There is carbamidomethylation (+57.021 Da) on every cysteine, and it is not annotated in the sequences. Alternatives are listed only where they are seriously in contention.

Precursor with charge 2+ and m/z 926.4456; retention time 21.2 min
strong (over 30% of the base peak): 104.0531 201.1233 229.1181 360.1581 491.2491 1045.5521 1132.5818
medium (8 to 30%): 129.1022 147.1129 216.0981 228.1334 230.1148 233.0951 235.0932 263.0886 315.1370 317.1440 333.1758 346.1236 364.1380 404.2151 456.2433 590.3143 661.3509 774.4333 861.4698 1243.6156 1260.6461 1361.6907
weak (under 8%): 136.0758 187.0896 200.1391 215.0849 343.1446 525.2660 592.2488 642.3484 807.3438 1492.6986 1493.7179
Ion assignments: 147.11: y1 +K | 333.18: y3 +GE | 404.22: y4 +A | 491.25: y5 +S | 590.31: y6 +V | 661.35: y7 +A | 774.43: y8 +L | 861.47: y9 +S | 1045.55: y11 +PS | 1132.58: y12 +S | 1260.65: y13 +Q | 1361.69: y14 +T | 229.12: b2 +N[Deamidated]I | 360.16: b3 +M | 592.25: b5 +MT | 807.34: b7 +QS | 129.10: y1-H2O | 1243.62: y13-NH3 | 201.12: a2 | 215.08: int. MT-H2O | 216.10: int. QS | 230.11: int. TQ | 233.10: int. MT | 235.09: int. MM-CO | 263.09: int. MM | 317.14: int. TQS | 346.12: int. MMT-H2O | 364.14: int. MMT | 456.24: int. PSSLA | 104.05: imm(M)
Potential peptides:
  N[Deamidated]IMMTQSPSSLAVSAGEK (confidence 98%)
Mods: deamidation on N1; Mass error: +0.7 ppm; Intensity explained: 91%; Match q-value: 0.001; Observed mass: 1850.877 Da

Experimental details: Peptides were produced with trypsin as the protease. The measurements used Q Exactive HF as the mass spectrometer and HCD for fragmentation.